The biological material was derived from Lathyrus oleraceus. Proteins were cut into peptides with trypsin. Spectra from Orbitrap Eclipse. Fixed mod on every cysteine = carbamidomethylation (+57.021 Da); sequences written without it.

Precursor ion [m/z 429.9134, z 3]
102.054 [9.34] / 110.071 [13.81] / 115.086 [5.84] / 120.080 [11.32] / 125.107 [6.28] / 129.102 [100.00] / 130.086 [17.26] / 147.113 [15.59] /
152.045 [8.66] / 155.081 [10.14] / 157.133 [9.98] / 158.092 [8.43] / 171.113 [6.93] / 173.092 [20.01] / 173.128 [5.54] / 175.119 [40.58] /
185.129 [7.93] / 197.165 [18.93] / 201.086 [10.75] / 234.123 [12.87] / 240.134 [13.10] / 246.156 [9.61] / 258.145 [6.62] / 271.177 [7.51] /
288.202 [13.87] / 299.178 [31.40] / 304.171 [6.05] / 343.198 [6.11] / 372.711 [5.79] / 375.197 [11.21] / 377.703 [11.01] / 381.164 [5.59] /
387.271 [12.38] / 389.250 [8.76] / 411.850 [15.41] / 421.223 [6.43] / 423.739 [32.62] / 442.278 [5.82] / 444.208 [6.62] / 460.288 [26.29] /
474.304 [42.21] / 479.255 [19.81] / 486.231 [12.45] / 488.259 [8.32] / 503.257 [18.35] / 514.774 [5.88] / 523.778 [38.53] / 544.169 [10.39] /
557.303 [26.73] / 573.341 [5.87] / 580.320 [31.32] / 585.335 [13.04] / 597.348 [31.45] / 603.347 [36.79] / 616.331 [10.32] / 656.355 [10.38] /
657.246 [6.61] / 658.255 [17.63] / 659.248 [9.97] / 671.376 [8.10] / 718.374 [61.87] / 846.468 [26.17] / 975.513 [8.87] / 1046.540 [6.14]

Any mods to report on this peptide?
No, nothing to report.

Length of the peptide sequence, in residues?
11 amino acid residues.

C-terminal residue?
Arginine (R).

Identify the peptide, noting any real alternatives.
KLAEKDESVLR [almost certain, 99%]

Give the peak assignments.
mz,ion
102.054,imm. E
157.133,internal LA-CO
158.092,y(1)-NH3
173.092,internal AE-CO
175.119,y(1)
185.129,internal LA
201.086,internal AE
240.134,internal EK-H2O
258.145,internal EK
271.177,y(2)-NH3
288.202,y(2)
343.198,b(6)(2+)
387.271,y(3)
423.739,y(7)(2+)
444.208,internal AEKD
474.304,y(4)
479.255,y(8)-H2O(2+)
488.259,y(8)(2+)
514.774,y(9)-H2O(2+)
523.778,y(9)(2+)
580.320,y(10)(2+)
585.335,y(5)-H2O
603.347,y(5)
718.374,y(6)
846.468,y(7)
975.513,y(8)
1046.540,y(9)

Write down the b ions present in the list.
b6.

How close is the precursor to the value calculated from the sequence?
Calculated m/z: 429.9137; error: -0.8 ppm.